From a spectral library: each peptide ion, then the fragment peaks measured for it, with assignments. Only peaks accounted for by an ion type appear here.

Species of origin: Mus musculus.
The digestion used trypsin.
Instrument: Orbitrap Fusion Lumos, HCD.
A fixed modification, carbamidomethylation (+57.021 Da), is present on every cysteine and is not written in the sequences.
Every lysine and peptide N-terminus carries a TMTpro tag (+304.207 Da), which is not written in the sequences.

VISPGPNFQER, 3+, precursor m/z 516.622
(102.055 0.05) <imm. E>
(120.081 0.05) <imm. F>
(155.081 0.15) <internal PG>
(175.119 0.23) <y1>
(212.103 0.10) <internal PN>
(304.161 0.06) <y2>
(305.214 0.16) <cleaved tag>
(376.288 0.24) <a1>
(387.182 0.05) <y6-NH3^2>
(395.696 0.22) <y6^2>
(404.283 1.00) <b1>
(432.221 0.12) <y3>
(472.733 0.17) <y8^2>
(489.372 0.07) <a2>
(576.404 0.07) <a3>
(579.288 0.36) <y4>
(586.389 0.32) <b3-H2O>
(604.399 0.63) <b3>
(676.307 0.10) <y5-NH3>
(693.331 0.36) <y5>
(758.475 0.13) <b5>
(790.384 0.49) <y6>
(830.378 0.09) <y7-NH3>
(847.406 0.62) <y7>
(944.458 0.32) <y8>
Posterior probability: 0.99

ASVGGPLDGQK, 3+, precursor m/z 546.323
(155.082 0.05) <internal GP>
(183.149 0.13) <internal PL-CO>
(211.144 0.04) <internal PL>
(281.680 0.08) <y2-NH3^2>
(305.214 0.08) <cleaved tag>
(310.191 0.14) <y3-NH3^2>
(326.171 0.13) <internal PLD>
(376.252 0.11) <b1>
(383.193 0.06) <internal GPLD>
(445.273 0.05) <b2-H2O>
(451.320 0.52) <y1>
(463.284 0.18) <b2>
(534.358 0.04) <a3>
(544.342 0.09) <b3-H2O>
(562.352 0.22) <b3>
(579.379 0.07) <y2>
(619.374 0.26) <b4>
(636.401 0.28) <y3>
(658.385 0.04) <b5-H2O>
(676.395 1.00) <b5>
(733.419 0.04) <y4-H2O>
(751.427 0.25) <y4>
(864.512 0.04) <y5>
(886.532 0.04) <b7>
Posterior probability: 0.99